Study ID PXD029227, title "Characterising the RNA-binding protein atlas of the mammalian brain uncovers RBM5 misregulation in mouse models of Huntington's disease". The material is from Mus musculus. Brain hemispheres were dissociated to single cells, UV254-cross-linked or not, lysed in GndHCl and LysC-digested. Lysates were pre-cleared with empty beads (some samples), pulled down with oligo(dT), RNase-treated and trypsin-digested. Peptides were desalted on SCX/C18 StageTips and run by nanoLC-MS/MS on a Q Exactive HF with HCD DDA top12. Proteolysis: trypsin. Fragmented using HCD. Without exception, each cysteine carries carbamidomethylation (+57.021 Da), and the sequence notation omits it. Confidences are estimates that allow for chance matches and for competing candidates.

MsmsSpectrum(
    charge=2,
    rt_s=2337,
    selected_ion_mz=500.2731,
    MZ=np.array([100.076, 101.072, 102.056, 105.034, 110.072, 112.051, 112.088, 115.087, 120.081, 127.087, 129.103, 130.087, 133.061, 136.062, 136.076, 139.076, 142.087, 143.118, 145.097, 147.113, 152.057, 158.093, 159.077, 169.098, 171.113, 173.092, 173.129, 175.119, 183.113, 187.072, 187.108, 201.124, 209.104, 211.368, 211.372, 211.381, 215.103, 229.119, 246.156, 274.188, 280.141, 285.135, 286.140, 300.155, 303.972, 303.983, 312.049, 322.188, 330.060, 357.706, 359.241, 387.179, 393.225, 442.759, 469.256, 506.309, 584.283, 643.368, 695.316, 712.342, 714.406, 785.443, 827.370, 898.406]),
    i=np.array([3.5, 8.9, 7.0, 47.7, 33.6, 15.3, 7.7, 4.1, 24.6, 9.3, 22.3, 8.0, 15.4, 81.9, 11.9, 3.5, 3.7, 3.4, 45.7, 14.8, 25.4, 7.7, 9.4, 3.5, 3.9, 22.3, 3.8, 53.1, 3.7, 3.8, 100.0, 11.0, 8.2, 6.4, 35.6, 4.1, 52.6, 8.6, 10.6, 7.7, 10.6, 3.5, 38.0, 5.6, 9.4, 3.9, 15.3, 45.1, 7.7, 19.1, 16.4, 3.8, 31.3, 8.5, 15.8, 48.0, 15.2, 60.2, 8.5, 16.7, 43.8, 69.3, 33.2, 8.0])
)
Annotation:
* 175.119 = y1
* 246.156 = y2
* 359.241 = y3
* 506.309 = y4
* 643.368 = y5
* 322.188 = y5²⁺
* 714.406 = y6
* 357.706 = y6²⁺
* 785.443 = y7
* 393.225 = y7²⁺
* 442.759 = y8²⁺
* 215.103 = b2
* 286.140 = b3
* 158.093 = y1-NH3
* 187.108 = a2
* 143.118 = int VA-CO
* 171.113 = int VA
* 209.104 = int AH
* 280.141 = int AAH
* 285.135 = int HF
* 110.072 = imm. H
* 112.088 = imm. R-NH3
* 120.081 = imm. F
Proposed peptide: DVAAHFLAR
P(correct): 99%
Monoisotopic mass: 998.5298 Da
Intensity explained: 54%
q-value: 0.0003
Probably co-isolated: TADQDFFR/2 at m/z 500.23, with b2 173.092, y3 469.256, y4 584.283, y5 712.342, y6 827.370, y7 898.406